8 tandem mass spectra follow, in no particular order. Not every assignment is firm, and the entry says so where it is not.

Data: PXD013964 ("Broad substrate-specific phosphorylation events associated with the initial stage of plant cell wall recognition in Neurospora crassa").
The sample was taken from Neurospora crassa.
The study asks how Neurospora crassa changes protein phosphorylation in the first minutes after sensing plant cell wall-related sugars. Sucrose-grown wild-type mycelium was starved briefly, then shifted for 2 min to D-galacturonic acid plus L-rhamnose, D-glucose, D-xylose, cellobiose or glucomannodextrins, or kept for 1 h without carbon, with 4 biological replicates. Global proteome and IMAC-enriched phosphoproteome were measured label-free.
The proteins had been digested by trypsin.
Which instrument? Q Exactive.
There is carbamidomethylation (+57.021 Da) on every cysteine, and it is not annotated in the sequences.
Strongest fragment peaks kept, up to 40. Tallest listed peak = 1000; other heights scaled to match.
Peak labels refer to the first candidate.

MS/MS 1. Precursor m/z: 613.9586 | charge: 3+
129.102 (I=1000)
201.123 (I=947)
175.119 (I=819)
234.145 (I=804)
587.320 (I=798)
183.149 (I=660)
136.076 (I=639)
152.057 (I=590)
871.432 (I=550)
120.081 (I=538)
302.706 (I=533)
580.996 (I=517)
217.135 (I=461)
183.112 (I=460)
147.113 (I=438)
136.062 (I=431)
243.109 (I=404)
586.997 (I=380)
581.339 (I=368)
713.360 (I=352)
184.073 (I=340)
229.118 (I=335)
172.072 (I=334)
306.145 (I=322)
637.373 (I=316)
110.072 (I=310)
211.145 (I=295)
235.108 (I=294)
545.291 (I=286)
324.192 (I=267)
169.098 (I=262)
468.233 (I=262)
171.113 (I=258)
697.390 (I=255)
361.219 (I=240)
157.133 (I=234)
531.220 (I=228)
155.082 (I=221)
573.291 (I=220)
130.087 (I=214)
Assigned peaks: y1 +R = 175.12 | y3 +SV = 361.22 | y5 +PE = 587.32 | b2 +NG = 172.07 | b3 +A = 243.11 | y7-98 = 713.36 | y9-98 = 871.43 | b6-17 = 531.22 | internal AYA = 306.15 | immonium Y = 136.08
Putative IDs: {"NGAYAALPLGTGS(+79.97)PESVR": 0.90}

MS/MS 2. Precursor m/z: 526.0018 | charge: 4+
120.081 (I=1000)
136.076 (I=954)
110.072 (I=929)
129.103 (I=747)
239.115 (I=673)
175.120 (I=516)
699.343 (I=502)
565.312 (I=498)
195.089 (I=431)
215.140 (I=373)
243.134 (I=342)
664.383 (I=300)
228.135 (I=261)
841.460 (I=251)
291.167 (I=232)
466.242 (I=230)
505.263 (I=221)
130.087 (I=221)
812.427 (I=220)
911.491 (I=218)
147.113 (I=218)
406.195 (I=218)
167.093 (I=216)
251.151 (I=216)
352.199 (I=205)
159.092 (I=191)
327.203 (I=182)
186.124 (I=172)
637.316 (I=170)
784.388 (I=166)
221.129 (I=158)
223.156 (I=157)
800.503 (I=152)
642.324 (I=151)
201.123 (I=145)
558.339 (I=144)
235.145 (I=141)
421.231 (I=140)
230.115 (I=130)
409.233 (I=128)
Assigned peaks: y1 +R = 175.12 | y3 +PH = 409.23 | y5 +NN = 637.32 | y6 +F = 784.39 | b2 +LE = 243.13 | b4 +VY = 505.26 | a2 = 215.14 | immonium H = 110.07 | immonium F = 120.08 | immonium Y = 136.08
Putative IDs: {"LEVYTFGNAANHFNNPHR": 0.90}

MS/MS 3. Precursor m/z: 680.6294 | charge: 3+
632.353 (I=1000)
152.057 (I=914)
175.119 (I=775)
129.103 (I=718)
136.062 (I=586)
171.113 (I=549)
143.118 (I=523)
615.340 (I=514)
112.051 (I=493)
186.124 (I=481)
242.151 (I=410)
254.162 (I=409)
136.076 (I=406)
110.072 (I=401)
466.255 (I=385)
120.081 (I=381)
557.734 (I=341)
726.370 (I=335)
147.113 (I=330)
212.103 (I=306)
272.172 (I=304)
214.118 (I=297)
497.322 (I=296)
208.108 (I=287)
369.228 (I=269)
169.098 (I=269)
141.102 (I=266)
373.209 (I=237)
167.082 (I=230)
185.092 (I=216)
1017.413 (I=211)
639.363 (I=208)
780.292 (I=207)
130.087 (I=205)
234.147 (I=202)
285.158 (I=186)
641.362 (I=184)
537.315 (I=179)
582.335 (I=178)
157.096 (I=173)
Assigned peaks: y1 +R = 175.12 | y6 = 780.29 | b2 +AV = 171.11 | b3 +A = 242.15 | y9-98 = 1017.41 | y10-98^2+ = 557.73 | a2 = 143.12
Putative IDs: {"AVAVATDISPPAS(+79.97)PCGMCR": 0.85, "anything else": 0.15}

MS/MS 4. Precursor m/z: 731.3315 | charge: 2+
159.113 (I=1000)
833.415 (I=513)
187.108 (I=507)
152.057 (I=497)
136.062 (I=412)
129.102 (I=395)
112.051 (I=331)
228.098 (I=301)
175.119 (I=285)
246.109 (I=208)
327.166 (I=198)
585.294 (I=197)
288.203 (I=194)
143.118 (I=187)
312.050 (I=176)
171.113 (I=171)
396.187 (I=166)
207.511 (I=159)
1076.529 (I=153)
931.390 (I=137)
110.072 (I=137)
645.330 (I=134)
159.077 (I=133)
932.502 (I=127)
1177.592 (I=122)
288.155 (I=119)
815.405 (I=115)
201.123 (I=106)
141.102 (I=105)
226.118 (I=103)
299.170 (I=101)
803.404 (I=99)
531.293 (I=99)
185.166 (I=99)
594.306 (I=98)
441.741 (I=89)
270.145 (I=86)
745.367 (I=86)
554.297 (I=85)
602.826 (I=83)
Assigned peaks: y1 +R = 175.12 | y2 +L = 288.20 | y8 = 931.39 | b2 +SV = 187.11 | b3 +T = 288.16 | y5-18 = 531.29 | y6-18 = 645.33 | y8-98 = 833.42 | y11-98 = 1076.53 | b3-18 = 270.15 | b4-18 = 327.17 | a2 = 159.11 | internal TG = 159.08 | internal VT = 201.12 | internal TGS-18 = 228.10 | internal TGS = 246.11
Putative IDs: {"SVTGSVTS(+79.97)NSSSLR": 0.35, "SVTGSVT(+79.97)SNSSSLR": 0.35, "SVTGSVTSNSSS(+79.97)LR": 0.10, "SVTGSVTSNS(+79.97)SSLR": 0.05, "anything else": 0.15}
The doubt is over which residue is modified.

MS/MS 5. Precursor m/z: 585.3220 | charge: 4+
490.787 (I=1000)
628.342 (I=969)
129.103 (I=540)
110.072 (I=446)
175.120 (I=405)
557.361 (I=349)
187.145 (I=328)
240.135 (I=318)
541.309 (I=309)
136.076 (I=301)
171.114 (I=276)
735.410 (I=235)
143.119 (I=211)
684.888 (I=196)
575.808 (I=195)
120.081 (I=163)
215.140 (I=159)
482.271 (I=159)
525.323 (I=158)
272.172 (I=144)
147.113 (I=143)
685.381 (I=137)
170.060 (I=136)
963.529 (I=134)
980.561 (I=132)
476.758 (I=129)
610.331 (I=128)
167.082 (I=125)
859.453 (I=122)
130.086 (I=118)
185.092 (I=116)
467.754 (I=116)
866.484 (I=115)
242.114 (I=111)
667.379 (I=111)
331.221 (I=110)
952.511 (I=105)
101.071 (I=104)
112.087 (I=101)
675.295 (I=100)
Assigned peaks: y1 +R = 175.12 | y2 +P = 272.17 | y4 +PR = 525.32 | y9 = 980.56 | y9^2+ = 490.79 | y10^2+ +T = 541.31 | y12^2+ +SS = 628.34 | y13^2+ +L = 684.89 | y14^2+ +T = 735.41 | b2 +VA = 171.11 | b7 = 667.38 | y8-17 = 866.48 | y9-17 = 963.53 | y9-17^2+ = 482.27 | b10-18 = 952.51 | b10-18^2+ = 476.76 | a2 = 143.12 | internal TL-28 = 187.15 | internal TL = 215.14 | internal PAA = 240.14 | internal PGS = 242.11 | immonium R-17 = 112.09
Putative IDs: {"VAEKPAATTTLSSTPGSLTPRPR": 0.90}

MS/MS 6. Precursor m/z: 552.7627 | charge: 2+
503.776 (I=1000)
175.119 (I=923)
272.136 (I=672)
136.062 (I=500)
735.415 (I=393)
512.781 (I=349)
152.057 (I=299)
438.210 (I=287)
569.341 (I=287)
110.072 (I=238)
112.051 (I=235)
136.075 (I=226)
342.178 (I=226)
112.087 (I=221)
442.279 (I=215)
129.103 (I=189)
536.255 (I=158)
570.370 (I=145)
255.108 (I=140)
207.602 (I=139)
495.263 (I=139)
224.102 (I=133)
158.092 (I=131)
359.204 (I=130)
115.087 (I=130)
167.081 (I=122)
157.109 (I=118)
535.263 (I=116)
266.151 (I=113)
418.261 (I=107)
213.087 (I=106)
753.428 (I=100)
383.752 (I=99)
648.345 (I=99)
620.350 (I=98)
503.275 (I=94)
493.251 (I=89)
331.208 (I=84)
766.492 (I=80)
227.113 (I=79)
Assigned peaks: y1 +R = 175.12 | y3 +PS = 359.20 | y5 +PL = 569.34 | b2 +RD = 272.14 | y1-18 = 157.11 | y1-17 = 158.09 | y3-17 = 342.18 | y7-98 = 735.42 | b2-17 = 255.11 | b4-98 = 438.21 | b5-98 = 535.26 | b6-98 = 648.35 | precursor-98^2+ = 503.78 | internal DP = 213.09 | immonium R-17 = 112.09
Putative IDs: {"RDPS(+79.97)PLPSR": 0.99}

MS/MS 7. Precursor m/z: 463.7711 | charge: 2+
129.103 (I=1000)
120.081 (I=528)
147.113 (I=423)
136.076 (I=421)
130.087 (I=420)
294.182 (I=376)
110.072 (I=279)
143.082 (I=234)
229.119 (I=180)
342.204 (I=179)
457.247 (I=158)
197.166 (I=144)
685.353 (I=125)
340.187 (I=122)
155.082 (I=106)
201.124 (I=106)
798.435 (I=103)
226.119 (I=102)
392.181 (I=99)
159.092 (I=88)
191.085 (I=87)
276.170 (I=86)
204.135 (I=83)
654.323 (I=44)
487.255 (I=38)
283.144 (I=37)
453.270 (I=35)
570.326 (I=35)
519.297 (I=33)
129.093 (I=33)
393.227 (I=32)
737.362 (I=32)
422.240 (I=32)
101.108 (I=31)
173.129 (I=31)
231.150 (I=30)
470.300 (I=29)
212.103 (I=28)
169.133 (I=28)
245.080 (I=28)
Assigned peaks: y1 +K = 147.11 | y2 +F = 294.18 | y3 +Y = 457.25 | y4 +L = 570.33 | y5 +D = 685.35 | y6 +I = 798.44 | b4 = 470.30 | y1-18 = 129.10 | y1-17 = 130.09 | y2-18 = 276.17 | b3-17 = 340.19 | b4-17 = 453.27 | a1 = 101.11 | internal ID-28 = 201.12 | internal ID = 229.12 | internal IDL = 342.20 | internal DLY = 392.18 | immonium F = 120.08 | immonium Y = 136.08
Putative IDs: {"KIDLYFK": 0.99}

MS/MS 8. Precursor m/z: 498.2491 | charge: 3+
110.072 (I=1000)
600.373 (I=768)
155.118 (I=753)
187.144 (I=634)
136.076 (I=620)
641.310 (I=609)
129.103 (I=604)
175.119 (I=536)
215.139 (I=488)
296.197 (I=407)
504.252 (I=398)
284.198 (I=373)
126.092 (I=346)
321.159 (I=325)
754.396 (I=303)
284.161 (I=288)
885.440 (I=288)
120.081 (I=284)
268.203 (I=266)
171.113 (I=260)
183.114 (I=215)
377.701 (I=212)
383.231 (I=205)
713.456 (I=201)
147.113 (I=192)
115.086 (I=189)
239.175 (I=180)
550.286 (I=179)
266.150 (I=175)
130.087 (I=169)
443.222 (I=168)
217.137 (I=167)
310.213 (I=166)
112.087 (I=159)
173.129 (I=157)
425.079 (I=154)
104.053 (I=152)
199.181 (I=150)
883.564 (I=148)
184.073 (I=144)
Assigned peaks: y1 +R = 175.12 | y4 +NNT = 504.25 | y5 +H = 641.31 | y5^2+ = 321.16 | y6 +L = 754.40 | y6^2+ = 377.70 | y7 +M = 885.44 | y7^2+ = 443.22 | y9^2+ +TL = 550.29 | b2-98 = 183.11 | b3-98 = 296.20 | immonium M = 104.05 | immonium H = 110.07 | immonium R-17 = 112.09
Putative IDs: {"S(+79.97)LITLMLHNNTR": 0.99}